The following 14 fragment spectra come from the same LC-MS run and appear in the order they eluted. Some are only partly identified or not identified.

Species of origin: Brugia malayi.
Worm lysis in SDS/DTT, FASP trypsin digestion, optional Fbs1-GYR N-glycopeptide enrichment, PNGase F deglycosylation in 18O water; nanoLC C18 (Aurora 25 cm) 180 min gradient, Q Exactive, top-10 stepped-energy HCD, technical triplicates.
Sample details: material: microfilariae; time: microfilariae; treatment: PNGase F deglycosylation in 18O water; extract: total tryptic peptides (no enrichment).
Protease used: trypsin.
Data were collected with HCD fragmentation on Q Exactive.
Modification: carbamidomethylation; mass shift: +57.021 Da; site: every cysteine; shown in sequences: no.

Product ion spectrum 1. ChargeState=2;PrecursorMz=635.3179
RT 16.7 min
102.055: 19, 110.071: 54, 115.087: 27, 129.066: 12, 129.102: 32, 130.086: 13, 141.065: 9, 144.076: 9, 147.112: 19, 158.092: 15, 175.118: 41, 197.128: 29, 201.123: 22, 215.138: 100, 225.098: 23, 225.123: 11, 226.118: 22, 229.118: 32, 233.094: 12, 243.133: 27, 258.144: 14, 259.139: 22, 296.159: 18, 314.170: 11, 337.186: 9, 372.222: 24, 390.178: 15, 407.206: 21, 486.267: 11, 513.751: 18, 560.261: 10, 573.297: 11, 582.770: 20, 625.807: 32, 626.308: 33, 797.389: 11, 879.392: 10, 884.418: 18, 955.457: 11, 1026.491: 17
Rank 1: ELAASSHSNPQK isolated at M+1 (confident)
Ions assigned: 215.138 = a2; 110.071 = Imm-H; 626.308 = precursor-H2O++ iso1; 129.102 = y1-H2O; 625.807 = precursor-H2O++; 243.133 = b2; 372.222 = y3; 225.098 = internal SH; 226.118 = internal PQ; 102.055 = a1; 147.112 = y1; 884.418 = y8; 513.751 = y10++; 296.159 = b3-H2O; 1026.491 = y10; 258.144 = y2-NH3; 130.086 = y1-NH3; 573.297 = y5; 486.267 = y4; 955.457 = y9; 314.170 = b3; 797.389 = y7; 225.123 = b2-H2O; 879.392 = b9-H2O

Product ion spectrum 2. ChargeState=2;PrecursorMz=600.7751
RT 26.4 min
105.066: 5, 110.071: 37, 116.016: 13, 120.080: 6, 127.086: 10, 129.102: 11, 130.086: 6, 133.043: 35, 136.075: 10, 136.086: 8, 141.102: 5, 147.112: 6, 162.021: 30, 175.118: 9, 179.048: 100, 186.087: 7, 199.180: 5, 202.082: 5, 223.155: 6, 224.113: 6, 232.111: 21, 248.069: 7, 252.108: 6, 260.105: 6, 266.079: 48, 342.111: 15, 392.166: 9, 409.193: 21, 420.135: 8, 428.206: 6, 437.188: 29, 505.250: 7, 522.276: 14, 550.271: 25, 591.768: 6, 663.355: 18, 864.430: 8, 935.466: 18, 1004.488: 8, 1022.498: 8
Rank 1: ANNHIISNASC (confident)
Ions assigned: 179.048 = y1; 266.079 = y2; 110.071 = Imm-H; 133.043 = Imm-C(cam); 437.188 = b4; 550.271 = b5; 409.193 = a4; 663.355 = b6; 935.466 = b9; 522.276 = a5; 1022.498 = b10; 864.430 = b8; 1004.488 = b10-H2O; 186.087 = b2; 248.069 = y2-H2O; 252.108 = internal NH; 591.768 = precursor-H2O++; 224.113 = internal NH-CO; 202.082 = internal SN

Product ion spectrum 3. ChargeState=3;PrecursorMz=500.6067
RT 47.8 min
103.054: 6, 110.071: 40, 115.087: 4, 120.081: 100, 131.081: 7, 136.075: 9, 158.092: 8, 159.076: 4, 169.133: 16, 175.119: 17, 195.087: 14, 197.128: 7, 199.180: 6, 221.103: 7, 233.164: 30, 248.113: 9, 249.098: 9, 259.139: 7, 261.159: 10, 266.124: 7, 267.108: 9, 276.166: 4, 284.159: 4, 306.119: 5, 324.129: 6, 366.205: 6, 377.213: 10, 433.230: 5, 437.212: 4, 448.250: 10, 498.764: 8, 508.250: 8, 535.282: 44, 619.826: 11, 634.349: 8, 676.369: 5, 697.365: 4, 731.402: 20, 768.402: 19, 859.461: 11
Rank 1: FLIEHGAPVSATTR isolated at M+1 (confident)
Ions assigned: 120.081 = Imm-F; 535.282 = y5; 110.071 = Imm-H; 233.164 = a2; 731.402 = y7; 768.402 = b7; 175.119 = y1; 169.133 = internal PV-CO; 195.087 = internal HG; 619.826 = y12++; 859.461 = y9; 261.159 = b2; 448.250 = y4; 377.213 = y3; 249.098 = internal EH-H2O; 267.108 = internal EH; 634.349 = y6; 158.092 = y1-NH3; 498.764 = y10++; 266.124 = internal HGA; 131.081 = internal SA-CO; 197.128 = internal PV; 259.139 = y2-NH3; 324.129 = internal EHG; 366.205 = y7++; 433.230 = b8++; 306.119 = internal EHG-H2O; 676.369 = y13++; 159.076 = internal SA; 697.365 = b6; 276.166 = y2; 437.212 = internal IEHG; 284.159 = internal PVS

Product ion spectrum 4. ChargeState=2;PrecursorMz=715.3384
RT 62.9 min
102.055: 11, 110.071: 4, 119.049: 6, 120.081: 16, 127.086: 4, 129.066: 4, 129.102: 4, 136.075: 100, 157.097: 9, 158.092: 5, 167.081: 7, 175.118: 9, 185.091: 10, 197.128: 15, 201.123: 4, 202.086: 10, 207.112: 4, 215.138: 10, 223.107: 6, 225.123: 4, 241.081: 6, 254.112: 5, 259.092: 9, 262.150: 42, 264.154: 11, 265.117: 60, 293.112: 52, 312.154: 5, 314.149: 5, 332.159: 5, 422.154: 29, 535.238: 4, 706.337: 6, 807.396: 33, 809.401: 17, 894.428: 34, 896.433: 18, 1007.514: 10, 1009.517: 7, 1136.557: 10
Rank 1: YEEISPSFVDSR isolated at M+1 (confident)
Organism: Brugia malayi
Ions assigned: 136.075 = Imm-Y; 265.117 = a2; 293.112 = b2; 262.150 = y2; 894.428 = y8; 807.396 = y7; 422.154 = b3; 120.081 = Imm-F; 102.055 = Imm-E; 185.091 = internal SP; 1007.514 = y9; 1136.557 = y10; 259.092 = internal EE; 175.118 = y1; 157.097 = internal SP-CO; 167.081 = internal SP-H2O; 241.081 = internal EE-H2O; 314.149 = internal PSF-H2O; 158.092 = y1-NH3; 332.159 = internal PSF; 535.238 = b4; 201.123 = internal IS

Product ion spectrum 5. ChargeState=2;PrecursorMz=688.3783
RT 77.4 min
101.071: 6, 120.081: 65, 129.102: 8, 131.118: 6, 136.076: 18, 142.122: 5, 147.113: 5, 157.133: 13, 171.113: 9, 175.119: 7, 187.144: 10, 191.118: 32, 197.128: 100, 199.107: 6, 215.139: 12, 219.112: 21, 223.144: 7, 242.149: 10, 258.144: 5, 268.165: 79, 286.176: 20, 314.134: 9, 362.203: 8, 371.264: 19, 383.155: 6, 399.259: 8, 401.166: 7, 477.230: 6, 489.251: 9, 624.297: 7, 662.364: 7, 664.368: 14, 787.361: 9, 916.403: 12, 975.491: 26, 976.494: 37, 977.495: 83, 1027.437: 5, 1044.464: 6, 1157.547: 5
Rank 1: LTAIPTDSLVGMR isolated at M+2 (leaning)
Ions assigned: 197.128 = b2-H2O; 977.495 = y9 iso2; 268.165 = b3-H2O; 976.494 = y9 iso1; 975.491 = y9; 286.176 = b3; 371.264 = a4; 215.139 = b2; 187.144 = a2; 314.134 = internal PTD; 399.259 = b4; 401.166 = internal PTDS; 175.119 = y1; 662.364 = y6

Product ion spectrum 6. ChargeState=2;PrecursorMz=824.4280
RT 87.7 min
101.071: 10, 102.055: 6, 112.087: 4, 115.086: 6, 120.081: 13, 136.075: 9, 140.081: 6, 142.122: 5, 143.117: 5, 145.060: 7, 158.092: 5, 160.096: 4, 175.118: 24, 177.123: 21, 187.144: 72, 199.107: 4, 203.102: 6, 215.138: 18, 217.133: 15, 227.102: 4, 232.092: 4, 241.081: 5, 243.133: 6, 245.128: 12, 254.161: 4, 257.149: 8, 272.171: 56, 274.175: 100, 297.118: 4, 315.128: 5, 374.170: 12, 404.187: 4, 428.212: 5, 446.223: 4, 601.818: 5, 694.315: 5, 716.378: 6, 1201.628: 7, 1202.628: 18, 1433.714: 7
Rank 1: TISGSPFEIEVVDPR isolated at M+2 (leaning)
Ions assigned: 274.175 = a3; 187.144 = a2; 272.171 = y2; 175.118 = y1; 215.138 = b2; 217.133 = internal PF-CO; 120.081 = Imm-F; 374.170 = internal PFE; 245.128 = internal PF; 145.060 = internal SG; 102.055 = Imm-E; 243.133 = internal EI; 158.092 = y1-NH3; 428.212 = b5-H2O; 446.223 = b5; 112.087 = Imm-R-NH3; 254.161 = y2-H2O; 232.092 = internal SGS

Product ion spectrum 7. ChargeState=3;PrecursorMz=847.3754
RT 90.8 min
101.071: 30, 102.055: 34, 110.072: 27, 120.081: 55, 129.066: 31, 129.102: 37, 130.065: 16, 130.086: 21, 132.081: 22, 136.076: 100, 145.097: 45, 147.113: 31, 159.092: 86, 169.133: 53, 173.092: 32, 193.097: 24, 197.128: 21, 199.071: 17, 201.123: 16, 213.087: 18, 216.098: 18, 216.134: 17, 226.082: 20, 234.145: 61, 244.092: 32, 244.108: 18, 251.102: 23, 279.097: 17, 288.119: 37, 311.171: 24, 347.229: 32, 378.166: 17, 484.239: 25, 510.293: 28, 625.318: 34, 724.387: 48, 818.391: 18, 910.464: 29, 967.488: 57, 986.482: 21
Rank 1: TADPVNENEDTEEQGWVDYLSK isolated at M+1 (confident)
Organism: Brugia malayi
Ions assigned: 136.076 = Imm-Y; 159.092 = Imm-W; 234.145 = y2; 967.488 = y8; 169.133 = internal PV-CO; 724.387 = y6; 145.097 = a2; 129.102 = y1-H2O; 288.119 = b3; 102.055 = Imm-E; 625.318 = y5; 173.092 = b2; 244.092 = internal NE; 347.229 = y3; 147.113 = y1; 101.071 = Imm-Q; 910.464 = y7; 510.293 = y4; 484.239 = b5; 311.171 = internal PVN; 251.102 = internal DY-CO; 130.086 = y1-NH3; 197.128 = internal PV; 226.082 = internal NE-H2O; 244.108 = internal GW; 213.087 = internal DP; 216.098 = internal NE-CO; 378.166 = internal VDY; 216.134 = y2-H2O; 279.097 = internal DY; 201.123 = internal LS

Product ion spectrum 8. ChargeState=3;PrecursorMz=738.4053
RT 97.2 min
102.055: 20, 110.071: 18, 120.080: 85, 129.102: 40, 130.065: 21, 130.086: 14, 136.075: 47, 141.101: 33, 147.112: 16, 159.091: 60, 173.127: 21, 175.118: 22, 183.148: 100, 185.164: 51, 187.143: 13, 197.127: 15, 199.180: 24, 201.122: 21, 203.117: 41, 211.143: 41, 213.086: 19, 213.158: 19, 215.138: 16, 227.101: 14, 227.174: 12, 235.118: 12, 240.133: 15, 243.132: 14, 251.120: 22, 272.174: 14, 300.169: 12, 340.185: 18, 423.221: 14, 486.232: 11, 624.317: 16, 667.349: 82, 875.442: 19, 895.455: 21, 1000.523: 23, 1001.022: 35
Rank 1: LVPIETLTEVIEPEKESTGK isolated at M+1 (tentative)
Ions assigned: 667.349 = y18+++; 185.164 = a2; 129.102 = y1-H2O; 1001.022 = y18++ iso1; 1000.523 = y18++; 895.455 = y16++; 102.055 = Imm-E; 875.442 = y8; 213.158 = b2; 147.112 = y1; 130.086 = y1-NH3

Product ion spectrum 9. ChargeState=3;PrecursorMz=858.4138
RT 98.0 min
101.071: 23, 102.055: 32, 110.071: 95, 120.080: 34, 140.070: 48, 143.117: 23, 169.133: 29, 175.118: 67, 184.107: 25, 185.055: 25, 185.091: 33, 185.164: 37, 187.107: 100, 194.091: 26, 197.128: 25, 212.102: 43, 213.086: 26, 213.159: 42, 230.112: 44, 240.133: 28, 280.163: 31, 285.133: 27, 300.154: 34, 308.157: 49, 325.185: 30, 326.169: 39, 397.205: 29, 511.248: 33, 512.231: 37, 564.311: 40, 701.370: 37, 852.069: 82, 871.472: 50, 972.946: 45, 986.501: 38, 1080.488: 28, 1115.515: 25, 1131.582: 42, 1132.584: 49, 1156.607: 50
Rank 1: QTLADVDDESNEVGIDGIHFLER isolated at M+1 (fairly confident)
Organism: Brugia malayi
Ions assigned: 110.071 = Imm-H; 852.069 = precursor-H2O+++; 175.118 = y1; 871.472 = y7; 1156.607 = y10; 972.946 = y17++; 230.112 = b2; 212.102 = b2-H2O; 564.311 = y4; 326.169 = b3-NH3; 986.501 = y8; 512.231 = b5-NH3; 701.370 = y5; 120.080 = Imm-F; 300.154 = internal LAD; 511.248 = b5-H2O; 102.055 = Imm-E; 325.185 = b3-H2O; 397.205 = b4-NH3; 285.133 = internal HF; 213.086 = b2-NH3; 1115.515 = y20++; 101.071 = a1

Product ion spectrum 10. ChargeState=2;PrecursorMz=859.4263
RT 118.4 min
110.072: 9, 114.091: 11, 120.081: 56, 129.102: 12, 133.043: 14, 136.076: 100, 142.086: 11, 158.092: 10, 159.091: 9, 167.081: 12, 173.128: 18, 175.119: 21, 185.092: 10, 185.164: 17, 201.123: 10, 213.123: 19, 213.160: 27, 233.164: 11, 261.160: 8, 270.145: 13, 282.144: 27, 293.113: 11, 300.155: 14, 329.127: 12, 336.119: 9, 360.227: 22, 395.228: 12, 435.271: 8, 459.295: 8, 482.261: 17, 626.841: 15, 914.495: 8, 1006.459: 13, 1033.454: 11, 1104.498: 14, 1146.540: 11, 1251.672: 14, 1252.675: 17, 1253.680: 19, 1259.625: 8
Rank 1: GDYEPSLQYIDFLR isolated at M+2 (tentative)
Ions assigned: 136.076 = Imm-Y; 120.081 = Imm-F; 175.119 = y1; 1253.680 = y10 iso2; 1252.675 = y10 iso1; 1251.672 = y10; 158.092 = y1-NH3; 336.119 = b3; 435.271 = y3

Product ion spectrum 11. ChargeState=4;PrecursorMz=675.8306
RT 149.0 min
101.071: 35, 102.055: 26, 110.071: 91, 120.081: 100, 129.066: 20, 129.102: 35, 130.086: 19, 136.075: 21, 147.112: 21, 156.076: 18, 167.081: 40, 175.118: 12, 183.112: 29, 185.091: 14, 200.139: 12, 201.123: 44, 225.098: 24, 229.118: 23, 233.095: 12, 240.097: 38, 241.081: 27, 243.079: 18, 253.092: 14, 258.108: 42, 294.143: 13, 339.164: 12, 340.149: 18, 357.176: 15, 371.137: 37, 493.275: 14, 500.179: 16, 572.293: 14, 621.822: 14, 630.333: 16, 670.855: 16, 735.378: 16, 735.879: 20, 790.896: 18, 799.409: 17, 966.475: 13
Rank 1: EMQEVEQNLQEVVFDHLHAGAFK isolated at M+2 (fairly confident)
Organism: Brugia malayi
Ions assigned: 120.081 = Imm-F; 110.071 = Imm-H; 201.123 = internal EV-CO; 258.108 = internal QE; 240.097 = internal QE-H2O; 371.137 = b3-H2O; 129.102 = y1-H2O; 101.071 = Imm-Q; 183.112 = y3++; 102.055 = a1; 225.098 = internal DH-CO; 229.118 = internal EV; 147.112 = y1; 735.879 = y13++ iso1; 129.066 = internal AG; 130.086 = y1-NH3; 243.079 = b2-H2O; 790.896 = y14-NH3++; 799.409 = y14++; 670.855 = y12++; 630.333 = y6; 735.378 = y13++; 500.179 = b4-H2O; 357.176 = internal QEV; 253.092 = internal DH; 493.275 = y5; 233.095 = a2; 339.164 = internal QEV-H2O

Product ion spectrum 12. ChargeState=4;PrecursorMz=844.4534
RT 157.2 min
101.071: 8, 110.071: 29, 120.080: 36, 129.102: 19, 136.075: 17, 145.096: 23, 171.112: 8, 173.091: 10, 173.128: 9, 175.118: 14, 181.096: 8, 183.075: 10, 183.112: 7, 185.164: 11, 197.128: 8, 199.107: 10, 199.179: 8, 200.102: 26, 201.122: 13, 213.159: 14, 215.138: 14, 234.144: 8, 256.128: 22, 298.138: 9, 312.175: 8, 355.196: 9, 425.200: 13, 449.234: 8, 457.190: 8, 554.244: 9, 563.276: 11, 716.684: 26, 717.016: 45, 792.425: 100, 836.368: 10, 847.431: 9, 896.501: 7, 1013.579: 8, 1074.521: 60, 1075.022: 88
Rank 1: TATVLIDSIVLVPPTEELFISQGISADNHHR isolated at M+2 (fairly confident)
Ions assigned: 1075.022 = y19++ iso1; 1074.521 = y19++; 717.016 = y19+++ iso1; 120.080 = Imm-F; 110.071 = Imm-H; 716.684 = y19+++; 145.096 = a2; 256.128 = b3-H2O; 175.118 = y1; 425.200 = internal PPTE; 563.276 = y4; 173.091 = b2; 836.368 = y7; 355.196 = b4-H2O; 554.244 = internal PPTEE; 457.190 = internal PTEE; 101.071 = Imm-Q; 312.175 = y2; 449.234 = y3; 1013.579 = b10; 896.501 = b9-H2O

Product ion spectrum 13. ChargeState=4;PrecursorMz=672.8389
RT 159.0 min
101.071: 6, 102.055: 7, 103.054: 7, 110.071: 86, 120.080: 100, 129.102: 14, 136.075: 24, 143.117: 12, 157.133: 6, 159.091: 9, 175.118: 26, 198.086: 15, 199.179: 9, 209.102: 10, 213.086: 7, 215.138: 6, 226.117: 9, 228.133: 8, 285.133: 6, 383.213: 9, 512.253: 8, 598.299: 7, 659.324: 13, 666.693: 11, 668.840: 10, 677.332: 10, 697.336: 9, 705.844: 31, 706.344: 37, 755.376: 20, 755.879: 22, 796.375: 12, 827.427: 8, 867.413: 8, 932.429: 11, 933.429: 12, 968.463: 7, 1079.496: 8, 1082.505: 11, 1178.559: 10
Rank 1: IN[Deamidated]GIGFDVDFVVGSALNTAHFEAHR isolated at M+1 (leaning) / INGIGFDVDFVVGSALNTAHFEAHR isolated at M+2 (doubtful)
Either deamidation, or the instrument picked a heavier isotope.
Organism: Brugia malayi
Ions assigned for the first candidate: 120.080 = Imm-F; 110.071 = Imm-H; 706.344 = y13++ iso1; 705.844 = y13++; 175.118 = y1; 755.879 = y14++ iso1; 755.376 = y14++; 659.324 = y5; 796.375 = y6; 933.429 = b9 iso1; 932.429 = b9; 1082.505 = y9; 209.102 = internal AH; 1178.559 = b11; 677.332 = y12++; 383.213 = y3; 228.133 = internal LN; 1079.496 = b10; 512.253 = y4; 867.413 = y7; 598.299 = y10++; 968.463 = y8; 102.055 = Imm-E; 285.133 = internal HF

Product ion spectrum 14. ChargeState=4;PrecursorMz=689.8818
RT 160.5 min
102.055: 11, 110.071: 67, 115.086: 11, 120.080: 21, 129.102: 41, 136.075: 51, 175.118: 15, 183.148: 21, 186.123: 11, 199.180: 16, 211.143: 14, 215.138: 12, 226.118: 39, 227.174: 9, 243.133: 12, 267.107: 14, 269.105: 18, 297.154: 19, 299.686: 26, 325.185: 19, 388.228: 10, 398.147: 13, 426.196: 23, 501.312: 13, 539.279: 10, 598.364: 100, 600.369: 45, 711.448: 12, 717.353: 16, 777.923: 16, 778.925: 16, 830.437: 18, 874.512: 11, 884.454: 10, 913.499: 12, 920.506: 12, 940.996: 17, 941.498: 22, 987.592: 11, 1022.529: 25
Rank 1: KYPQAELVSALGIMHELYIPLNVR isolated at M+2 (fairly confident)
Organism: Brugia malayi
Ions assigned: 598.364 = y5; 110.071 = Imm-H; 136.075 = Imm-Y; 226.118 = internal PQ; 299.686 = y5++; 1022.529 = b18++; 426.196 = internal PQAE; 941.498 = b17++ iso1; 183.148 = internal IP-CO; 297.154 = internal PQA; 325.185 = internal PLN; 830.437 = b7; 269.105 = internal MH; 940.996 = b17++; 717.353 = b6; 777.923 = y13++; 175.118 = y1; 267.107 = internal HE; 211.143 = internal IP; 398.147 = internal MHE; 501.312 = y4; 243.133 = internal EL; 711.448 = y6; 913.499 = y16++; 215.138 = internal EL-CO; 874.512 = y7; 987.592 = y8; 102.055 = Imm-E; 539.279 = internal PQAEL; 884.454 = b16++; 388.228 = y3